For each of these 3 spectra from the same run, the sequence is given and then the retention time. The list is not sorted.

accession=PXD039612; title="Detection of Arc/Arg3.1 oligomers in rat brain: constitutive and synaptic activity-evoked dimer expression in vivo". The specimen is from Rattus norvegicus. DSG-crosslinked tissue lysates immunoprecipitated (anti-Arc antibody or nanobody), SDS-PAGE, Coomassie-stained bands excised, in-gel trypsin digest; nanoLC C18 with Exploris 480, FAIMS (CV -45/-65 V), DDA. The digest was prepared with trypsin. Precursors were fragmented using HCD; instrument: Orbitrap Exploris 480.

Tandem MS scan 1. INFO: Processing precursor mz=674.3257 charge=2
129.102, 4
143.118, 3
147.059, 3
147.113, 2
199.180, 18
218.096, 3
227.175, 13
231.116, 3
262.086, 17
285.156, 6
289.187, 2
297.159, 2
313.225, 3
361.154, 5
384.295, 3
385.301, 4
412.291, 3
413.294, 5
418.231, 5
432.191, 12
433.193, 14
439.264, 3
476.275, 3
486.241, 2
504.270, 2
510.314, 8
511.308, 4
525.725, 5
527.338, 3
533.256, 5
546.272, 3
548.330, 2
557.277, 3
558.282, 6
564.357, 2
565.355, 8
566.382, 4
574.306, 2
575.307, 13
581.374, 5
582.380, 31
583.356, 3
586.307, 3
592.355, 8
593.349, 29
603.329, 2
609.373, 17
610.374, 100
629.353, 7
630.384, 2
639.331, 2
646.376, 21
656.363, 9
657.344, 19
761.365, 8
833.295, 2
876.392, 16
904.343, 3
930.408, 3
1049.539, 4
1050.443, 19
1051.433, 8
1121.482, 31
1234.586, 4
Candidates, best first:
1. ILAC[Propionamide]DDLDEAAK	highly likely
Peak labels: y(10) (1121.48), y(9) (1050.44), a(2) (199.18), y(8) (876.39), b(2) (227.18), y(7) (761.37), y(9) 2+ (525.73), y(4) (418.23), y(5) (533.26), y(1)-H2O (129.10), y(11) (1234.59), b(8) (930.41), y(3) (289.19), y(1) (147.11)
RT: 43.9 min

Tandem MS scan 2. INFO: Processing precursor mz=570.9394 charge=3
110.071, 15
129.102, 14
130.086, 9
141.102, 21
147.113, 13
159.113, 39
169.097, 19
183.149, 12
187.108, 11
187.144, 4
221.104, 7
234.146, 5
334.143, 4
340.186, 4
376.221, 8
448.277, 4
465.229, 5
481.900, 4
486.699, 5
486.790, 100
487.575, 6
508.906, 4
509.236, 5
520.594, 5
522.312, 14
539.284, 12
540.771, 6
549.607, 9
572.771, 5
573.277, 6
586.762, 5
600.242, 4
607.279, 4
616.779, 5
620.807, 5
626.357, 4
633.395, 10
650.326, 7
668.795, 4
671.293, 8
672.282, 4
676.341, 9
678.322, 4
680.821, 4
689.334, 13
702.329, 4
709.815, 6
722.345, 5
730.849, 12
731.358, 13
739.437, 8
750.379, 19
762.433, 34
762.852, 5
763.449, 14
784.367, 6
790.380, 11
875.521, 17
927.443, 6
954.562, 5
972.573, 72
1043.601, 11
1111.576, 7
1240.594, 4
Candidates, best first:
1. SVM[Oxidation]HEALHNHYTQK	almost certain
Peak labels: a(2) (159.11), b(2)-H2O (169.10), immonium H (110.07), y(1)-H2O (129.10), y(1) (147.11), y(11) 2+ (689.33), y(4) (539.28), y(6) (790.38), b(2) (187.11), y(5) (676.34), prec-CH4SO 3+ (549.61), y(1)-NH3 (130.09), y(3) (376.22), b(6) (671.29), y(9) (1111.58), y(7) (927.44), b(12)-H2O 2+ (709.82), b(7) (784.37), b(9)-H2O 2+ (509.24), y(10) 2+ (620.81), y(12) 2+ (762.85), b(10) 2+ (586.76), y(11)-NH3 2+ (680.82), b(5) (600.24), b(3) (334.14), y(12) 3+ (508.91), b(6)-CH4SO (607.28), y(10) (1240.59)
RT: 36.0 min

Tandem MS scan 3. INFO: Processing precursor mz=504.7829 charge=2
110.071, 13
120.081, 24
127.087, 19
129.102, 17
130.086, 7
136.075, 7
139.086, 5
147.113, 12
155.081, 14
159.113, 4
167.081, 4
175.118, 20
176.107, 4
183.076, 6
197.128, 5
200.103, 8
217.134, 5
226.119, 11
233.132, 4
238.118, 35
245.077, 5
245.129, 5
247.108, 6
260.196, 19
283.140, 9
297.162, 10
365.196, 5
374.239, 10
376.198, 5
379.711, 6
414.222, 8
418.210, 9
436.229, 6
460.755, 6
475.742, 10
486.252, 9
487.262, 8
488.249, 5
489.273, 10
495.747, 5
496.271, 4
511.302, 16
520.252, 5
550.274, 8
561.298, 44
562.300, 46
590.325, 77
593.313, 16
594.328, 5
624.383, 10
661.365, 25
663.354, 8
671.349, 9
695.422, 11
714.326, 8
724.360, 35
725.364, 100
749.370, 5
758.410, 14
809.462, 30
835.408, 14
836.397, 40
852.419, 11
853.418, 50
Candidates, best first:
1. AQNALHNIK	almost certain
Peak labels: y(7) (809.46), y(2) (260.20), y(1)-H2O (129.10), y(4) (511.30), immonium H (110.07), y(1) (147.11), y(6) (695.42), y(3) (374.24), y(5) (624.38), b(2) (200.10), y(1)-NH3 (130.09), b(2)-NH3 (183.08), y(8)-NH3 2+ (460.76), b(7) (749.37), prec-NH3 2+ (496.27)
RT: 23.3 min